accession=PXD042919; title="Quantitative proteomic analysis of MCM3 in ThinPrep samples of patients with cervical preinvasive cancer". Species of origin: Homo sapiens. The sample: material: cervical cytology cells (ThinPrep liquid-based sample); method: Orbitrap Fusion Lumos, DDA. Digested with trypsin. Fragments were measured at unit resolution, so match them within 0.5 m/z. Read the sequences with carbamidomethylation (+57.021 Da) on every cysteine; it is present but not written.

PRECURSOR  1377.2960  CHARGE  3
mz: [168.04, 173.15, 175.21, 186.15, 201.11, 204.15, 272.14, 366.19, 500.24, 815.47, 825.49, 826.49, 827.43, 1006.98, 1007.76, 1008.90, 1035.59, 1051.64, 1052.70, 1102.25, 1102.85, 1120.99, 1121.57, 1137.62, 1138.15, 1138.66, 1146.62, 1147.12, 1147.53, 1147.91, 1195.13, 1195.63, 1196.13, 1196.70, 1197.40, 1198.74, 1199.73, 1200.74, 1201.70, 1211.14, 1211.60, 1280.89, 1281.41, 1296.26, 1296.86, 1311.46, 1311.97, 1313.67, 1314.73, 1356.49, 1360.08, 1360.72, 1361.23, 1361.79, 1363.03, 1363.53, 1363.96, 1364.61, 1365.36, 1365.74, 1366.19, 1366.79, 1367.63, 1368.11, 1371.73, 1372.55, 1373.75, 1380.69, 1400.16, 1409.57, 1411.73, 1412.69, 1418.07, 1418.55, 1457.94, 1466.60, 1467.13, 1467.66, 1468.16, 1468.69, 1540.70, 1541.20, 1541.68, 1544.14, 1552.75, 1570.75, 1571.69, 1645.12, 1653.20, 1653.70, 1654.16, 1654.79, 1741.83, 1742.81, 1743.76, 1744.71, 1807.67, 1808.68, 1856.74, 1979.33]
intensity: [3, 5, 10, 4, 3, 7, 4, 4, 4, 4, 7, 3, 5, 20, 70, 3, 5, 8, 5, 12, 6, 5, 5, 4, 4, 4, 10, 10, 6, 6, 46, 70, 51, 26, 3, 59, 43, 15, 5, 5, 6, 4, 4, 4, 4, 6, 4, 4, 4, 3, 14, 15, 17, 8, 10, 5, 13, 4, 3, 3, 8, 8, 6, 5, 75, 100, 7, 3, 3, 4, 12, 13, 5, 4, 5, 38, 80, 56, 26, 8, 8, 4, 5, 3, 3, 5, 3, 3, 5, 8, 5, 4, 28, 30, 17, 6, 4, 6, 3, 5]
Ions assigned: b27^2+ = 1467.13 | p-H2O^3+ = 1371.73 | y10 = 1198.74 | b21^2+ = 1195.13 | y10 13C = 1199.73 | y16 13C = 1742.81 | y16 = 1741.83 | y18^2+ = 1006.98 | y24^2+ or b25^2+ = 1360.08 | y12 = 1412.69 | b13 = 1411.73 | y29^3+ = 1102.25 | y1 = 175.21 | y9 = 1051.64 | y7 = 825.49 | y20^2+ = 1120.99 | b30^2+ = 1653.20 | y14 = 1570.75 | a2 = 173.15 | b8 = 827.43 | y9 13C = 1052.70 | b5 = 500.24 | b20^2+ = 1137.62 | b23^2+ = 1280.89 | b12 = 1296.86 | y11 = 1313.67 | y14 13C = 1571.69 | y17 = 1856.74 | y7 13C = 826.49 | b2 = 201.11
Candidates, best first:
- SLGQNPTEAELRDMMSEIDRDGNGTVDFPEFLGMMAR [0.90]
Calculated monoisotopic mass: 4128.8649 Da
Matched intensity: 39%
Cleavages seen: 16 of 36
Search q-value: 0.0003
From protein: Calmodulin-like protein 3 (CALML3, P27482)
Protein positions: 39-75
Organism: Homo sapiens
Observed mass: 4128.866 Da
Order taken from the database: S1-L2, G3-N5, P6-E8, A9-R12, M14-E17, I18-D19, G22-N23, G24-T25, P29-E30, F31-A36